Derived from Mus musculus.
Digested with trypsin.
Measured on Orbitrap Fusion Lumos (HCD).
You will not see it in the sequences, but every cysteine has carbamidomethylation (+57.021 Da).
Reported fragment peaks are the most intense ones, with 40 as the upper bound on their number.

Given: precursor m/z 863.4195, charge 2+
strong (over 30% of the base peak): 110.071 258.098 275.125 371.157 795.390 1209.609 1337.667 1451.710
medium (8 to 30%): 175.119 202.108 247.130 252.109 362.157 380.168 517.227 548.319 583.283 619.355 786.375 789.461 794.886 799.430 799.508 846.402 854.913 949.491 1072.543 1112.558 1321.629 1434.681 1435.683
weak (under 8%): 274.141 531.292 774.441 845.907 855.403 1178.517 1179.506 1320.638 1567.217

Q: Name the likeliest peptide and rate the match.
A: HHNQPYCGIAPYIR, confident, 99%

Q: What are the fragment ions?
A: H immonium at 110.07; y1+ at 175.12; a2+ at 247.13; HN internal at 252.11; b2+ at 275.13; b3-H2O+ at 371.16; HNQ internal at 380.17; b4+ at 517.23; y4-NH3+ at 531.29; y4+ at 548.32; y5+ at 619.36; y13-NH3++ at 786.38; y7+ at 789.46; y13++ at 794.89; y13++ iso1 at 795.39; y8+ at 949.49; y9+ at 1112.56; b10+ at 1178.52; y10+ at 1209.61; y11-NH3+ at 1320.64; y11+ at 1337.67; y12-NH3+ at 1434.68; y12-NH3+ iso1 at 1435.68; y12+ at 1451.71

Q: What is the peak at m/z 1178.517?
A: The peak at m/z 1178.517 comes from b10+, that is, the first 10 residues (HHNQPYCGIA), charge 1+.

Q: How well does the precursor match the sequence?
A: The calculated value is m/z 863.4175, and the resulting error is +2.3 ppm.

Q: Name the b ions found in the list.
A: b2, b4 and b10.